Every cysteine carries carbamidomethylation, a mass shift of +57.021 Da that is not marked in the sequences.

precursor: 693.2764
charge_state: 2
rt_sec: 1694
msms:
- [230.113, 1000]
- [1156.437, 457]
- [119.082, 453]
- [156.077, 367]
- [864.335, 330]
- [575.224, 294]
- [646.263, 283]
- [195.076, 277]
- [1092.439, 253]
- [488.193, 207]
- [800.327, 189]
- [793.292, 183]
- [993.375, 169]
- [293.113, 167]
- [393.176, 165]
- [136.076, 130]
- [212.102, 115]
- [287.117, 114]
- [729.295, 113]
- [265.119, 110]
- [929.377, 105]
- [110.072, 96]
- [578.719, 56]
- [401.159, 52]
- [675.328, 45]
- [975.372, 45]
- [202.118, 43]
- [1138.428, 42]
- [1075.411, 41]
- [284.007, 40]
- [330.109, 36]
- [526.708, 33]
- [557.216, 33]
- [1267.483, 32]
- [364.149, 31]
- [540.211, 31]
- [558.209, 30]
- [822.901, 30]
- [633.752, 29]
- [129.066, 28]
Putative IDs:
1) TQYEAM[Oxidation]ASSNMH, probability 99%
Calculated monoisotopic mass: 1384.5388 Da | Precursor mass error: -0.4 ppm | Cleavages seen: 10 of 11 | Protein: Glial fibrillary acidic protein (GFAP, P14136) | Location: 240-251 | Organism: Homo sapiens | Precursor neutral mass: 1384.538 Da
Fragment annotation:
Imm-H: 110.072
Imm-Y: 136.076
y1: 156.077
a2: 202.118
b2-H2O: 212.102
b2: 230.113
int. YE-CO: 265.119
y2: 287.117
int. YE: 293.113
int. YEA: 364.149
b3: 393.176
y3: 401.159
y4: 488.193
y5-H2O: 557.216
y5: 575.224
y10^2: 578.719
y11-H2O^2: 633.752
y6: 646.263
y7-CH4SO: 729.295
y7: 793.292
y8: 864.335
y9-CH4SO: 929.377
y9-H2O: 975.372
y9: 993.375
y10-CH4SO: 1092.439
y10-H2O: 1138.428
y10: 1156.437
y11-NH3: 1267.483

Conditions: The analysed material came from Homo sapiens. Peptides were fragmented with HCD.